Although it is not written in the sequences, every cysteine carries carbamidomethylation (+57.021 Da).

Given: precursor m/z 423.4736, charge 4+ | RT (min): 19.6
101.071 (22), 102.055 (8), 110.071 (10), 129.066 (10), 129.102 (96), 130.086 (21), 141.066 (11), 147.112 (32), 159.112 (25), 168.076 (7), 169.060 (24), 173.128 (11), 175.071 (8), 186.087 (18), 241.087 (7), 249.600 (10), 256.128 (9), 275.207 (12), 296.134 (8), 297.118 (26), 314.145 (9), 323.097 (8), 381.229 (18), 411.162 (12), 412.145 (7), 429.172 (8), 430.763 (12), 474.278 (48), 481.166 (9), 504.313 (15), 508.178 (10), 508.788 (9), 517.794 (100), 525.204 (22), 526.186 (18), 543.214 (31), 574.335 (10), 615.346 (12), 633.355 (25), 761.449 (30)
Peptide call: QGQDNLSSVKETQKK selected as M+1
Match probability: 90%
Close rivals: none in contention
PTMs: none
Elemental formula: C69H120N22O27
Theoretical neutral mass: 1688.8693 Da
Source protein: Endoplasmic reticulum resident protein 29 (ERP29, P30040)
Location: 183-197
Taxon: Homo sapiens
Observed mass: 1689.865 Da (M+1 peak)
Stretches of unproven order: Q1-G2, T12-Q13
Peaks accounted for: y1 (147.112); y2 (275.207); y4 (504.313); y5 (633.355); y6 (761.449); y6^2+ (381.229); y7^2+ (430.763); y8^2+ (474.278); y9^2+ (517.794); y10^2+ (574.335); b2 (186.087); b3 (314.145); b4 (429.172); b5 (543.214); y1-18 (129.102); y1-17 (130.086); y5-18 (615.346); y9-18^2+ (508.788); b2-18 (168.076); b2-17 (169.060); b3-18 (296.134); b3-17 (297.118); b4-18 (411.162); b4-17 (412.145); b5-18 (525.204); b5-17 (526.186); a1 (101.071); SS internal (175.071); immonium E (102.055)

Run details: Taxonomy: Homo sapiens. The study tests whether neural progenitor cells derived from patient induced pluripotent stem cells model a homoplasmic MT-ATP6 mitochondrial DNA mutation, and uses them for phenotype-based drug screening. The proteomics runs profile seven cell samples, each measured as a single unfractionated run and as strong cation exchange fractions. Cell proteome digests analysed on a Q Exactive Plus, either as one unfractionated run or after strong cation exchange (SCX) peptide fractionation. Digestion protease: trypsin. Spectra were acquired by HCD fragmentation.